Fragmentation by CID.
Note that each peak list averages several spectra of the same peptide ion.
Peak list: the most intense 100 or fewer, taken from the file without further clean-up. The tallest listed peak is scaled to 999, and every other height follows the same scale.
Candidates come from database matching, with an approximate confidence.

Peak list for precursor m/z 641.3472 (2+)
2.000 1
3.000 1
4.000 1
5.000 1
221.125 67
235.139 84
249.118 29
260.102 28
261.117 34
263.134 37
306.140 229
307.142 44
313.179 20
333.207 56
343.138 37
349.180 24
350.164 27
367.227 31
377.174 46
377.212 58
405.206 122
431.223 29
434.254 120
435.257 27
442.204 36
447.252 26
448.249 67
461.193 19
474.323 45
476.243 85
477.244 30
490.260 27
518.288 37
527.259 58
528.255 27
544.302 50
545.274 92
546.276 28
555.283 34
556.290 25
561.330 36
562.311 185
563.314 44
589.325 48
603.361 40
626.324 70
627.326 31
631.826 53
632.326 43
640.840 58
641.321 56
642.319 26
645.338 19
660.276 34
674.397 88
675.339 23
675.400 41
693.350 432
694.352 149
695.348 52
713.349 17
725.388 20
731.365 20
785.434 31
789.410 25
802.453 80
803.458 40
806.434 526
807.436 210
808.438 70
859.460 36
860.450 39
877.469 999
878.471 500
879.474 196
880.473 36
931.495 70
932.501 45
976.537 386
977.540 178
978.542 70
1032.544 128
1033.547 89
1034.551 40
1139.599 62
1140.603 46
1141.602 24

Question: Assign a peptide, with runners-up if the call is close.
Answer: AAYVALMQTVSK - near certain, 99%

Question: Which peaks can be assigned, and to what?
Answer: 235.139 is internal YV-28; 260.102 is internal MQ; 263.134 is internal YV; 306.140 is b(3); 307.142 is b(3) isotope; 333.207 is y(3); 377.212 is a(4); 405.206 is b(4); 434.254 is y(4); 435.257 is y(4) isotope; 447.252 is internal YVAL; 448.249 is a(5); 476.243 is b(5); 477.244 is b(5) isotope; 544.302 is y(5)-18; 561.330 is a(6); 562.311 is y(5); 563.314 is y(5) isotope; 589.325 is b(6); 675.339 is y(6)-18; 693.350 is y(6); 694.352 is y(6) isotope; 695.348 is y(6) 2nd isotope; 789.410 is y(7)-17; 806.434 is y(7); 807.436 is y(7) isotope; 808.438 is y(7) 2nd isotope; 859.460 is y(8)-18; 860.450 is y(8)-18 isotope; 877.469 is y(8); 878.471 is y(8) isotope; 879.474 is y(8) 2nd isotope; 880.473 is y(8) 3rd isotope; 976.537 is y(9); 977.540 is y(9) isotope; 978.542 is y(9) 2nd isotope; 1139.599 is y(10); 1140.603 is y(10) isotope; 1141.602 is y(10) 2nd isotope